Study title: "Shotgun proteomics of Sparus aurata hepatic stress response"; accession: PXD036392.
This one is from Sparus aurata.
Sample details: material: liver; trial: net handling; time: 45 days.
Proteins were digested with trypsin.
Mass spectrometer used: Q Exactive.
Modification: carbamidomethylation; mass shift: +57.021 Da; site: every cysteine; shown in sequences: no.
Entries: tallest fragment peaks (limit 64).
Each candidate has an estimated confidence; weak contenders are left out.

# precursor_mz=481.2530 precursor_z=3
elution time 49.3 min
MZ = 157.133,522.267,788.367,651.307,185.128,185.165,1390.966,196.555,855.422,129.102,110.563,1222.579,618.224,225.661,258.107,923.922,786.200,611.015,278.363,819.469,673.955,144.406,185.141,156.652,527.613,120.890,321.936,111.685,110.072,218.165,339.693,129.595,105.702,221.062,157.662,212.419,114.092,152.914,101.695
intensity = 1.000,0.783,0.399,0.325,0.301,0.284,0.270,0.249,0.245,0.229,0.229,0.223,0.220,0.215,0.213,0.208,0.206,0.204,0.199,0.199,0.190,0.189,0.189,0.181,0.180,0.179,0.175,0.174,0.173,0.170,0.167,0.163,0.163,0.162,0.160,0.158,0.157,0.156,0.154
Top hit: AIQEVLHEPSYR (confidence 0.90)
Mods: none | Calculated mass: 1440.7361 Da | Precursor error: +0.7 ppm | Explained intensity: 32% | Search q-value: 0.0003 | Source protein: Uncharacterized protein (A0A671VL44) | Location: 520-531 | Taxon: Sparus aurata | Measured neutral mass: 1440.737 Da
Fragment matches: y4 at 522.267 | y5 at 651.307 | y6 at 788.367 | b2 at 185.128 | a2 at 157.133 | imm H at 110.072